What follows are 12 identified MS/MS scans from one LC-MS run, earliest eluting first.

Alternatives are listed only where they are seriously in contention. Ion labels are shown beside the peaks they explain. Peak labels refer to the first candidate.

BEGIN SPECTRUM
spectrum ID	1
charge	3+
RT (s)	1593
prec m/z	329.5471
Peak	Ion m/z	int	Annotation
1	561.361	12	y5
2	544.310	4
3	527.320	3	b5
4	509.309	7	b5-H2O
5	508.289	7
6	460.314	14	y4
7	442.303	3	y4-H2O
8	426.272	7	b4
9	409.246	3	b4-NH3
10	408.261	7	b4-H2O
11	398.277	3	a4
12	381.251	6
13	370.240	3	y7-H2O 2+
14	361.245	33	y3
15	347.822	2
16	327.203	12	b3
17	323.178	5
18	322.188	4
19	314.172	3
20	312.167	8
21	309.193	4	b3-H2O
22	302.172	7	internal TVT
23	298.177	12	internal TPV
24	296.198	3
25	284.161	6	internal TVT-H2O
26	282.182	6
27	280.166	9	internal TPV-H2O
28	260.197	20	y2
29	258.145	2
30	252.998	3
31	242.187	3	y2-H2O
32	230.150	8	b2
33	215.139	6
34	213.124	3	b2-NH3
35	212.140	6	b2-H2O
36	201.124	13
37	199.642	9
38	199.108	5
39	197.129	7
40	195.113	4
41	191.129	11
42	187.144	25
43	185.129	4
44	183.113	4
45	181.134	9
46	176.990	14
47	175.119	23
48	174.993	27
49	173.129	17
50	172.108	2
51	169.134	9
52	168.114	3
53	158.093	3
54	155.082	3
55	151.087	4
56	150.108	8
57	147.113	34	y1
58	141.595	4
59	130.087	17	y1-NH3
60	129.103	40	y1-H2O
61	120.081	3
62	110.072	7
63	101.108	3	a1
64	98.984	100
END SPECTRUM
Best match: KTPVTVTLK
Est. probability: 99%
Other candidates: nothing close
Modifications: none
Molecular formula: C45H83N11O13

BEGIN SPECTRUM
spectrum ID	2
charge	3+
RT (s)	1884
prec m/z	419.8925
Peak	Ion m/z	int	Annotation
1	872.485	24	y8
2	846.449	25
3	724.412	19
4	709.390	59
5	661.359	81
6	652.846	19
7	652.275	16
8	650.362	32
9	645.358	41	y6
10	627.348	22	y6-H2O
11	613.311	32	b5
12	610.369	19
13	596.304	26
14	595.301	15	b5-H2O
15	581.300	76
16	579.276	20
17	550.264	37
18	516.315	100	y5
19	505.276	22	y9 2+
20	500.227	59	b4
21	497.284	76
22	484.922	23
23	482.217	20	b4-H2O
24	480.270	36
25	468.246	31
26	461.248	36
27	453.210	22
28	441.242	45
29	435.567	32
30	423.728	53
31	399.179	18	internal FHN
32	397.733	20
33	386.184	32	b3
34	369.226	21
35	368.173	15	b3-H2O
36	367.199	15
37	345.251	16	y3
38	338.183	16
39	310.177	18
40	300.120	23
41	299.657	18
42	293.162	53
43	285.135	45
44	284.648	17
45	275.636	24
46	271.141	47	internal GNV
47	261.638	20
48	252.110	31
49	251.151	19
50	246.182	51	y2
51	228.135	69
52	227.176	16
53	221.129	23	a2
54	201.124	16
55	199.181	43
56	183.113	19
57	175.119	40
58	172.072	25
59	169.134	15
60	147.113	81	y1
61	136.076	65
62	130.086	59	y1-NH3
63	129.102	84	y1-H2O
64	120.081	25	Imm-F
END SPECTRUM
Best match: TFHNLEGNVVK
Est. probability: 99%
Other candidates: nothing close
Modifications: none
Molecular formula: C56H88N16O17

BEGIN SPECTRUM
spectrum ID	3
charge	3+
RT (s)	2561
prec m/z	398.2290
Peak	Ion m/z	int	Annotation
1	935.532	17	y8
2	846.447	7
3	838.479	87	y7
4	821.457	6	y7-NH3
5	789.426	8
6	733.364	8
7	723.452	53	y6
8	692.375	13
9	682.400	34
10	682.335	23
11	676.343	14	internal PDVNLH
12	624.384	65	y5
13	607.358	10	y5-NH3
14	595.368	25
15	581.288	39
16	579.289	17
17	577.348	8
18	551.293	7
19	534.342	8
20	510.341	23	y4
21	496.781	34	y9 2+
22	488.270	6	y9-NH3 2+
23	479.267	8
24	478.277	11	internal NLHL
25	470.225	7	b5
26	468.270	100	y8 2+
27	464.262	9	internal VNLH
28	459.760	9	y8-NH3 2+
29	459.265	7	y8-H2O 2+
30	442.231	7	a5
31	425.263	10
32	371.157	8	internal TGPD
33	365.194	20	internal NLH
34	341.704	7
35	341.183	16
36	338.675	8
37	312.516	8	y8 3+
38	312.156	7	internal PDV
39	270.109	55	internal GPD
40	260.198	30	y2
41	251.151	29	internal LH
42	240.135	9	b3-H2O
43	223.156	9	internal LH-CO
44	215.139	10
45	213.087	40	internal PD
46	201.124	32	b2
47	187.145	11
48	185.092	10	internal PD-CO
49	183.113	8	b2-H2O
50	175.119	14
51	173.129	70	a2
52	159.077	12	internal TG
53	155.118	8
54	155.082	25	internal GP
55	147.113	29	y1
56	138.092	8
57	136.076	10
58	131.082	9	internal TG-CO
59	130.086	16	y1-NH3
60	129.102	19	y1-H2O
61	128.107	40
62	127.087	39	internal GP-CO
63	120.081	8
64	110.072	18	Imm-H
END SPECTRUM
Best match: VTGPDVNLHLK
Est. probability: 99%
Other candidates: nothing close
Modifications: none
Molecular formula: C53H89N15O16

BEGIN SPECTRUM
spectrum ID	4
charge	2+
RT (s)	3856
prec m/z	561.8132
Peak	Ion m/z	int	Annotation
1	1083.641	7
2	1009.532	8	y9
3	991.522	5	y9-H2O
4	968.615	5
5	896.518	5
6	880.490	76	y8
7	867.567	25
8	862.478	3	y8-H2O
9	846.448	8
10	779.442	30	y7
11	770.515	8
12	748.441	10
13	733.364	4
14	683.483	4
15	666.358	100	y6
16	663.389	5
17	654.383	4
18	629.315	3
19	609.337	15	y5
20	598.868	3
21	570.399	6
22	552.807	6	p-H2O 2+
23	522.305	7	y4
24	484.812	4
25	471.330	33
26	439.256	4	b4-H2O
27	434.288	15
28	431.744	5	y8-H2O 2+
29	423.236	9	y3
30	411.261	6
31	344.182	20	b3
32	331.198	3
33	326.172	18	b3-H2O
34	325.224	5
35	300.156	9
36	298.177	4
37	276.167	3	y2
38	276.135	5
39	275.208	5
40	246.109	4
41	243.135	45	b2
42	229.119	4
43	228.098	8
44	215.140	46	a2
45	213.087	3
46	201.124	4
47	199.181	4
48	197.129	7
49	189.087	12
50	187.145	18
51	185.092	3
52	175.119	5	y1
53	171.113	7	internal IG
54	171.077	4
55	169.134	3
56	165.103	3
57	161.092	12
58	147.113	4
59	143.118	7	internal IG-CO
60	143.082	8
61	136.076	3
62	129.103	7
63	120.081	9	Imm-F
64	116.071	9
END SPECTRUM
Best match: LETIGSVFTR
Est. probability: 99%
Other candidates: nothing close
Modifications: none
Molecular formula: C50H83N13O16
Looks chimeric with: STGLELDTPSLVPVKK (3+, m/z 561.99): 147.113 y1, 189.087 b2, 246.109 b3, 275.208 y2, 471.330 y4, 570.399 y5, 683.483 y6, 770.515 y7, 867.567 y8, 968.615 y9, 1083.641 y10

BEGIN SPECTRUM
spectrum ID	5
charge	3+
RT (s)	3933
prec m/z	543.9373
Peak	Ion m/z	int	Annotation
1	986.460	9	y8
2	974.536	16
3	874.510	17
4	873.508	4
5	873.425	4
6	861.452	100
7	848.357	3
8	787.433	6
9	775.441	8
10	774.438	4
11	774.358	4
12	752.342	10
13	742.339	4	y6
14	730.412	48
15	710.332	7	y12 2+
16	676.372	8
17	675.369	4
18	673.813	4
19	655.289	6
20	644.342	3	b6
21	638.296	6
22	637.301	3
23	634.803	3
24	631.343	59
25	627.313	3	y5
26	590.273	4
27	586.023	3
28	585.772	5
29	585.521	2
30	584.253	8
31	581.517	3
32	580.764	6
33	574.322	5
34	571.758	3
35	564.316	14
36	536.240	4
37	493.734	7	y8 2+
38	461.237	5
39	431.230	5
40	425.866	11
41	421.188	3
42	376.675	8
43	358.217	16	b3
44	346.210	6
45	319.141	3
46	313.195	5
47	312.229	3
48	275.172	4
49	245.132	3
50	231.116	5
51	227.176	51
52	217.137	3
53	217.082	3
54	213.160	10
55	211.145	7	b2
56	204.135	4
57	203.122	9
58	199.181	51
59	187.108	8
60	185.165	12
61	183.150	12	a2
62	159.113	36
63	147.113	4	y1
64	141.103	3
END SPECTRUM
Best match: PLFTANPFDHDVEK
Est. probability: 90%
Other candidates: nothing close
Modifications: none
Molecular formula: C75H108N18O23
Looks chimeric with: VIVVGDLSVGK (2+, m/z 543.33): 204.135 y2, 213.160 b2, 312.229 b3, 675.369 y7, 774.438 y8, 873.508 y9

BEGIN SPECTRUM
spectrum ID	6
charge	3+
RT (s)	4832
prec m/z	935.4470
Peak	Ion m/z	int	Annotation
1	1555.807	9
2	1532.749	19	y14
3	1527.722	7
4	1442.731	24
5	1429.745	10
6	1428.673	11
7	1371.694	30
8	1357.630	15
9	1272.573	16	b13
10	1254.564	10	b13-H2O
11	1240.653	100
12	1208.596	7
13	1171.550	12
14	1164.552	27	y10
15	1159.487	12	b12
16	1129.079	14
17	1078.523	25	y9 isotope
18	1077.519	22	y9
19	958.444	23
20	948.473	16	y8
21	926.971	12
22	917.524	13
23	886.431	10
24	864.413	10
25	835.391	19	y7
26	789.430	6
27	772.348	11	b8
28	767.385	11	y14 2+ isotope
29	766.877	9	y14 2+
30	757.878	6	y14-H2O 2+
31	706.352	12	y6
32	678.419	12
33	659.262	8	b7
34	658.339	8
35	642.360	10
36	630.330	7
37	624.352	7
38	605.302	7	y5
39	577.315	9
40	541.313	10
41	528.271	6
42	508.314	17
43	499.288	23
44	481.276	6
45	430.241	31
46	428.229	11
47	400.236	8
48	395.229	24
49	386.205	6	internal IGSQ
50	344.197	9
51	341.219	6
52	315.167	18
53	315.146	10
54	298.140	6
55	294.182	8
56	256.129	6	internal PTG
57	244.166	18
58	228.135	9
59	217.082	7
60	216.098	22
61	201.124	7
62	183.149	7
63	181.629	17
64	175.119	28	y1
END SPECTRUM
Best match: TGDAQADIGSQDLPTGLSELETNTSQR
Est. probability: 90%
Other candidates: nothing close
Modifications: none
Molecular formula: C113H186N34O49
Looks chimeric with: SQVLAMPEEITAAVPASR (2+, m/z 935.49): 216.098 b2, 315.167 b3, 430.241 y4, 499.288 b5, 630.330 b6, 1240.653 y12, 1371.694 y13, 1442.731 y14, 1555.807 y15

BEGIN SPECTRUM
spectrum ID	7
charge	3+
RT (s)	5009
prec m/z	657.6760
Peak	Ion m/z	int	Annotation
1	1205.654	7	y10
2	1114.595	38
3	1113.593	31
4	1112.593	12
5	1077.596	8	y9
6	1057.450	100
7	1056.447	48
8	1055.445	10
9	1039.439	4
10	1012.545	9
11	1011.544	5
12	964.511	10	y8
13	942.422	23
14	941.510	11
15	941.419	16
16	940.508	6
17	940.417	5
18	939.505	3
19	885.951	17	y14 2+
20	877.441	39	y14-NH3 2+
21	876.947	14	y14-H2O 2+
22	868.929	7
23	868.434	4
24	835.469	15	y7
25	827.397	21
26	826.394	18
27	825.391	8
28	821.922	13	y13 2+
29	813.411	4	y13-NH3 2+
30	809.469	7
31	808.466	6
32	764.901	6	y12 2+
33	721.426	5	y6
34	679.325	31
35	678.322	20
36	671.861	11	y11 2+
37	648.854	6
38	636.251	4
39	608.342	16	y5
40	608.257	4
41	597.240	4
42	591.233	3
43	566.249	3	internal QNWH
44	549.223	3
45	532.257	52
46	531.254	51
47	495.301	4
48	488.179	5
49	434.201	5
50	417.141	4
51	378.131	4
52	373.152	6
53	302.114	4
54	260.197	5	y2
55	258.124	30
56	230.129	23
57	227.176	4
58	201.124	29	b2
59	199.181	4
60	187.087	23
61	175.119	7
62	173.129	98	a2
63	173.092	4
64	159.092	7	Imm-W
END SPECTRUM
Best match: SLQNWHQLENLSNFIK
Est. probability: 99%
Other candidates: nothing close
Modifications: none
Molecular formula: C89H135N25O26
Looks chimeric with: AWDDFFPGSDR (2+, m/z 656.79): 175.119 y1, 258.124 b2, 373.152 b3, 434.201 y4, 488.179 b4, 531.254 y5, 678.322 y6, 825.391 y7, 940.417 y8, 1055.445 y9

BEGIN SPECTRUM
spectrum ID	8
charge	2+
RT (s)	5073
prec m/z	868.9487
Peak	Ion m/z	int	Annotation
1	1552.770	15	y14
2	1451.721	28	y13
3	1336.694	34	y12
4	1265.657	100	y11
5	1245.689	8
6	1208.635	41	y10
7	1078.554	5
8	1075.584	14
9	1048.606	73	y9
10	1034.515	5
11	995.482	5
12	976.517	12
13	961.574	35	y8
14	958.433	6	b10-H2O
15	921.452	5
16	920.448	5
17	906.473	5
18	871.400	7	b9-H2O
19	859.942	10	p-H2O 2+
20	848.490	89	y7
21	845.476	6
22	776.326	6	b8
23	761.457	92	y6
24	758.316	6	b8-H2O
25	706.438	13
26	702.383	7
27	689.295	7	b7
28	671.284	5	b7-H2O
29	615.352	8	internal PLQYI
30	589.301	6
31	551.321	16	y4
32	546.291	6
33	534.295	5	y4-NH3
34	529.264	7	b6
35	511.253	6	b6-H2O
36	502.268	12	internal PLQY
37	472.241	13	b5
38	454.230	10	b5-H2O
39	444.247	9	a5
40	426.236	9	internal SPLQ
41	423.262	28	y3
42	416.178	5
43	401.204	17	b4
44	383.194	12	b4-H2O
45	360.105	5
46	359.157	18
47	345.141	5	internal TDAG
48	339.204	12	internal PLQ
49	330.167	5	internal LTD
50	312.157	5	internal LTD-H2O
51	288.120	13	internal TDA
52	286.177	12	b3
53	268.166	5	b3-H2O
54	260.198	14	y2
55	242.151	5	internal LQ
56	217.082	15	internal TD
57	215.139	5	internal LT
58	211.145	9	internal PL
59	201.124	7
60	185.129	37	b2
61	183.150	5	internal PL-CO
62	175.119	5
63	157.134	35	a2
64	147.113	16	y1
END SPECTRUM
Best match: ALTDAGC[+57.0215]SLSPLQYIK
Est. probability: 99%
Other candidates: nothing close
Modifications: carbamidomethylation on C7
Molecular formula: C76H125N19O25S
Looks chimeric with: SLYEGLVMTEVQIQK (2+, m/z 869.46): 201.124 b2, 845.476 y7, 976.517 y8, 1075.584 y9, 1245.689 y11

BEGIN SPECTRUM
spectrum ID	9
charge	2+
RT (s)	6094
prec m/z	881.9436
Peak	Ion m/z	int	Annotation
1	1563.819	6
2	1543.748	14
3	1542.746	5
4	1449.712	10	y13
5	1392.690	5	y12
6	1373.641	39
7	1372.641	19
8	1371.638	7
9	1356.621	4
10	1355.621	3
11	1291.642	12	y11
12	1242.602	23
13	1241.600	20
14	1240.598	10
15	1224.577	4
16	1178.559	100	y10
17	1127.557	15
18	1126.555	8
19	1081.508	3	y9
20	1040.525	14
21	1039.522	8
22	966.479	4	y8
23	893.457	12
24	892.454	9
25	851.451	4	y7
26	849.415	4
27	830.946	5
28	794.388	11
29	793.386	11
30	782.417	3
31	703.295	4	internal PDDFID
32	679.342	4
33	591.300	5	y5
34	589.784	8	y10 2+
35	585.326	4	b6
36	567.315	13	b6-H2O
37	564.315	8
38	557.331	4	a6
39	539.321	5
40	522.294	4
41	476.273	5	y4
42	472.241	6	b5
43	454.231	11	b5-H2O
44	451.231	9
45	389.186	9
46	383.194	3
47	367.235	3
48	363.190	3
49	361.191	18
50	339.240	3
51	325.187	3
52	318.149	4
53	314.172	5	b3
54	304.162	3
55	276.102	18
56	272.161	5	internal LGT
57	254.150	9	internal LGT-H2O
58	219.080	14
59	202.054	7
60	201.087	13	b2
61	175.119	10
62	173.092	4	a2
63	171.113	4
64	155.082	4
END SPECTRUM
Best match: AELGTLPDDFIDSLEK
Est. probability: 99%
Other candidates: nothing close
Modifications: none
Molecular formula: C78H123N17O29

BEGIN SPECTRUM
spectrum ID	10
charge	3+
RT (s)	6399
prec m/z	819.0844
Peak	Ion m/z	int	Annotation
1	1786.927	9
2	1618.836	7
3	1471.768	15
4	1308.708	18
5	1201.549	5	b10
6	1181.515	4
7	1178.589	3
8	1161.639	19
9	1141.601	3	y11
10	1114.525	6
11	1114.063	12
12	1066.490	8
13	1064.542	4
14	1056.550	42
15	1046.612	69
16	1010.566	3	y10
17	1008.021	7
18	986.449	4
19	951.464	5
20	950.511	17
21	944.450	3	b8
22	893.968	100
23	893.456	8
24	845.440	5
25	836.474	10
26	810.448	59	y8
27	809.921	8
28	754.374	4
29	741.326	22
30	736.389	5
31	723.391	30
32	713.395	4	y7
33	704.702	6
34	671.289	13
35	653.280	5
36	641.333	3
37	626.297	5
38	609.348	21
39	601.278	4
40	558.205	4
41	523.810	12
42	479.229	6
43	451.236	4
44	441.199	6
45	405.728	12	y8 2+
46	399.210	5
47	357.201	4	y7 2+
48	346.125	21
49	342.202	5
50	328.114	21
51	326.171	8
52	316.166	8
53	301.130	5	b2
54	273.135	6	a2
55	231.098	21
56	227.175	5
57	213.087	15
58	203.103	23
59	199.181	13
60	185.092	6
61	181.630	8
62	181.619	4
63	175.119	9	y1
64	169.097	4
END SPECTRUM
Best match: NWSTDLNIQEIMTVPPPSISGR
Est. probability: 90%
Other candidates: nothing close
Modifications: none
Molecular formula: C107H171N29O35S
Looks chimeric with: TEDPDLPAFYFDPLINPISHR (3+, m/z 819.74): 231.098 b2, 346.125 b3, 399.210 y3, 558.205 b5, 609.348 y5, 671.289 b6, 723.391 y6, 836.474 y7, 986.449 b9, 1046.612 y9, 1161.639 y10, 1308.708 y11, 1471.768 y12, 1618.836 y13, 1786.927 y15

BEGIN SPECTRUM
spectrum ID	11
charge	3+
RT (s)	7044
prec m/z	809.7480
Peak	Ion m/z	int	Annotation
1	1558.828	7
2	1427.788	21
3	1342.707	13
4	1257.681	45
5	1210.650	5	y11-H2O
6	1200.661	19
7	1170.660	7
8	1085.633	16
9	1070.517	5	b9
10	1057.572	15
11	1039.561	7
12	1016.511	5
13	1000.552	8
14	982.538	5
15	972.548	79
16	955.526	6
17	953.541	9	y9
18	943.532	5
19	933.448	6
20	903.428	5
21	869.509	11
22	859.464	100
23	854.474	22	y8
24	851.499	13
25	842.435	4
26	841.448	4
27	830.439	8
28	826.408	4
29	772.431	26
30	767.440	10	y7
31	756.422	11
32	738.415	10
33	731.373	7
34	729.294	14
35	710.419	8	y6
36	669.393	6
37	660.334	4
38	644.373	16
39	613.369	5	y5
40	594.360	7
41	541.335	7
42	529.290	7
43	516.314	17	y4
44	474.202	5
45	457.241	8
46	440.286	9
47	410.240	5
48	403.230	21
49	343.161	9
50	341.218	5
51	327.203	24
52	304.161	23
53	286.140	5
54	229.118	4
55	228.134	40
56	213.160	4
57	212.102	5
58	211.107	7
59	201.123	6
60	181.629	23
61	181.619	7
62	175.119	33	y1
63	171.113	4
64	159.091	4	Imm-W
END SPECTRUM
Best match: ALEEAQEWLEQFVSGPPEVIR
Est. probability: 90%
Other candidates: nothing close
Modifications: none
Molecular formula: C110H167N27O35
Looks chimeric with: VQVLTAGSLMGLGDIISQQLVER (3+, m/z 809.78): 228.134 b2, 304.161 y2, 327.203 b3, 403.230 y3, 440.286 b4, 541.335 b5, 644.373 y5, 669.393 b7, 756.422 b8, 772.431 y6, 859.464 y7, 869.509 b9, 972.548 y8, 1000.552 b10, 1057.572 b11, 1085.633 y9, 1170.660 b12, 1200.661 y10, 1257.681 y11, 1342.707 b14, 1427.788 y13, 1558.828 y14

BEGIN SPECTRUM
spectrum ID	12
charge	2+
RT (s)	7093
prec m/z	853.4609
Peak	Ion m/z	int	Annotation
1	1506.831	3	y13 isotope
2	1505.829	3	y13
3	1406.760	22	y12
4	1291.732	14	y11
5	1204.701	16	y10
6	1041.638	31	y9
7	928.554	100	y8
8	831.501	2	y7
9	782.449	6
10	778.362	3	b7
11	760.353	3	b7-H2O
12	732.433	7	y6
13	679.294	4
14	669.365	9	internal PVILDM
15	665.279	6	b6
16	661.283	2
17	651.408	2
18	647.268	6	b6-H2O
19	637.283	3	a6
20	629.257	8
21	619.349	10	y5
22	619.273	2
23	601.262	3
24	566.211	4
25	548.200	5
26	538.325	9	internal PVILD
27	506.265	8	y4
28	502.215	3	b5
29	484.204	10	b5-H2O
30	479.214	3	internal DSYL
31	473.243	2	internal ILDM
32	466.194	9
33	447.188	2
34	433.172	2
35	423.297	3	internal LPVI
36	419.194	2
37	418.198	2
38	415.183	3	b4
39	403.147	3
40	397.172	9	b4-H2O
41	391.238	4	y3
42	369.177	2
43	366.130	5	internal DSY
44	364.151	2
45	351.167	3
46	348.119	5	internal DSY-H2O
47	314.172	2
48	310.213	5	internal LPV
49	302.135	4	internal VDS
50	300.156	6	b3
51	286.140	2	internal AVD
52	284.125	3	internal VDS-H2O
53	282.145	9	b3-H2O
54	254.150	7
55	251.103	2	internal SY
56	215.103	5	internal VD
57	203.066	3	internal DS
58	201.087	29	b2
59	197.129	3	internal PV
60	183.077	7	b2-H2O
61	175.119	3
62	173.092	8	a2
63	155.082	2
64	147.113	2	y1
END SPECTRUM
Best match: EAVDSYLPVILDMIK
Est. probability: 99%
Other candidates: nothing close
Modifications: none
Molecular formula: C78H128N16O24S

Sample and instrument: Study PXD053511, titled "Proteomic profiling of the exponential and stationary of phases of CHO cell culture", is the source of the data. Derived from Cricetulus griseus. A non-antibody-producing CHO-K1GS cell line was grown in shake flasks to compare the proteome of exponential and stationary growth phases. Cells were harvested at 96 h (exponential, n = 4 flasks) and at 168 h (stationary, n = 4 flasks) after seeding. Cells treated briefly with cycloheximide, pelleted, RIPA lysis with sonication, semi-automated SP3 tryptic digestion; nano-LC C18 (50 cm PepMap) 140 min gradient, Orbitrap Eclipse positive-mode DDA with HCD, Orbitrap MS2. The sample: strain: CHO-K1GS (non-antibody producing); material: cell pellet; medium: CD FortiCHO with 4 mM L-glutamine; treatment: cycloheximide before harvest; dose: 100 µg/ml for 5 min; time: 96 h (exponential phase). Proteins were subjected to digestion with trypsin. Acquisition: HCD on Orbitrap Eclipse.